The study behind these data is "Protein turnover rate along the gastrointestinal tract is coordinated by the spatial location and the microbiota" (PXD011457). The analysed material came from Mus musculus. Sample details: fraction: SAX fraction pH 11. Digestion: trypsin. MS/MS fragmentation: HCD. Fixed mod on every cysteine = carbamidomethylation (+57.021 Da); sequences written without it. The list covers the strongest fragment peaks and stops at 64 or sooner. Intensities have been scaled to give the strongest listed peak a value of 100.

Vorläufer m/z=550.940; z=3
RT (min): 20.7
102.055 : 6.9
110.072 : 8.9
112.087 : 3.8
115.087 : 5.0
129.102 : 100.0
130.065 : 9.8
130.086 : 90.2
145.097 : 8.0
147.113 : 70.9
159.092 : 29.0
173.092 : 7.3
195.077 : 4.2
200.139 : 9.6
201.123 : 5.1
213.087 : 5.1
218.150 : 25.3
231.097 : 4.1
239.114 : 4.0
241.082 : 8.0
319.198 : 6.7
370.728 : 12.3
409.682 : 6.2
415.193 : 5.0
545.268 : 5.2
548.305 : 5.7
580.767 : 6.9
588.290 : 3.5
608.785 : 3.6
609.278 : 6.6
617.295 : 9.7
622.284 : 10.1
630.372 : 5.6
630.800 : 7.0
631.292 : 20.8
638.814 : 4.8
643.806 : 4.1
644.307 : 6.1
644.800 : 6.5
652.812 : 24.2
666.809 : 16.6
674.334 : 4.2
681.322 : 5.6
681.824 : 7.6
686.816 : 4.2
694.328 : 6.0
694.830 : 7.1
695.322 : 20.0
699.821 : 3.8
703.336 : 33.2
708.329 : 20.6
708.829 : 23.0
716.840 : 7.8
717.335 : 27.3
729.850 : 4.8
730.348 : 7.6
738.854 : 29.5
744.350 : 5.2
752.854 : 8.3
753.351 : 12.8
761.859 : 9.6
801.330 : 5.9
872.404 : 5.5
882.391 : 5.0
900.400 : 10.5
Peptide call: EERCSRVWGTATAK (confidence 0.99)
Modifications: only the fixed ones | Bond coverage: 8 of 13 | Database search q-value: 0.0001 | Observed mass: 1649.798 Da | Order taken from the database: E1-R3, C4-R6, V7-W8
Labelled peaks:
147.113 → y(1)
218.150 → y(2)
319.198 → y(3)
548.305 → y(6)
415.193 → b(3)
409.682 → b(6)^2
580.767 → b(9)^2
631.292 → b(10)^2
666.809 → b(11)^2
717.335 → b(12)^2
752.854 → b(13)^2
129.102 → y(1)-H2O
130.086 → y(1)-NH3
200.139 → y(2)-H2O
201.123 → y(2)-NH3
241.082 → b(2)-H2O
801.330 → b(6)-NH3
900.400 → b(7)-NH3
622.284 → b(10)-H2O^2
708.329 → b(12)-H2O^2
102.055 → a(1)
231.097 → a(2)
545.268 → precursor-NH3^3
145.097 → internal-TA-CO
173.092 → internal-TA
112.087 → imm. R-NH3
159.092 → imm. W
708.829 → b(12)-H2O^2 iso1
753.351 → b(13)^2 iso1